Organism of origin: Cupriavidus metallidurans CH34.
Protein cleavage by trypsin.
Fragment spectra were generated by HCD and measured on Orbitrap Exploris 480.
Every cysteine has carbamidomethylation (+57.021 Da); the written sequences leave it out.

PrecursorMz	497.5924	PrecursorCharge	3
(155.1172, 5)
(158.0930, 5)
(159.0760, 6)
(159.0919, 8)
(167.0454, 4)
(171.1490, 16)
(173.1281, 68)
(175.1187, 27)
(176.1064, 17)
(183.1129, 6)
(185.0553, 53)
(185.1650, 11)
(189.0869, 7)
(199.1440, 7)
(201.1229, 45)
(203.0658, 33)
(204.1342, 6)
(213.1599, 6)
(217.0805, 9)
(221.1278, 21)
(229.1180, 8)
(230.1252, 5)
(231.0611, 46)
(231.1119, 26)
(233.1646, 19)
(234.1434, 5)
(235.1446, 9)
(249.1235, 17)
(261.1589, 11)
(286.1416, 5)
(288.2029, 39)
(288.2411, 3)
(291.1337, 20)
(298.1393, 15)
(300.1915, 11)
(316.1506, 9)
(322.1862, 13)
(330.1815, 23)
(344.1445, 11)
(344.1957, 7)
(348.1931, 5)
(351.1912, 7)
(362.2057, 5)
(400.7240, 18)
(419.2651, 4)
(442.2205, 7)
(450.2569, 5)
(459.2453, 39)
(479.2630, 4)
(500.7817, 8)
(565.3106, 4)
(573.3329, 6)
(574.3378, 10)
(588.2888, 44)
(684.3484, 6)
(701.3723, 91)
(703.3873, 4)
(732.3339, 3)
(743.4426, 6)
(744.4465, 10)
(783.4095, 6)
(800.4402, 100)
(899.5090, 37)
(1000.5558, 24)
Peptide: DDLFTVVLEHFR
Reliability: secure
Elemental formula: C69H103N17O20; Monoisotopic mass: 1489.7565 Da; Precursor error: -0.8 ppm; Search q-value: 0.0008; From protein: Molybdopterin oxidoreductase (Rmet_3151, Q1LIK3); Protein positions: 411-422; Precursor neutral mass: 1489.755 Da
Fragment ions: y1-NH3 158.0930 | int VV-CO 171.1490 | int TV-CO 173.1281 | y1 175.1187 | int TV-H2O 183.1129 | int VL-CO 185.1650 | int VV 199.1440 | int TV 201.1229 | a2 203.0658 | int VL 213.1599 | int FT-CO 221.1278 | int DL 229.1180 | y3++ 230.1252 | b2 231.0611 | int FT-H2O 231.1119 | int LF-CO 233.1646 | int FT 249.1235 | int LF 261.1589 | int TVV 300.1915 | a3 316.1506 | y2 322.1862 | int FTV-H2O 330.1815 | b3 344.1445 | int LFT-H2O 344.1957 | int FTV 348.1931 | y5++ 351.1912 | int LFT 362.2057 | y6++ 400.7240 | y3-NH3 442.2205 | y7++ 450.2569 | y3 459.2453 | int VLEH 479.2630 | y8++ 500.7817 | y9-H2O++ 565.3106 | y4 588.2888 | y5-NH3 684.3484 | y5 701.3723 | y6-NH3 783.4095 | y6 800.4402 | y7 899.5090 | y8 1000.5558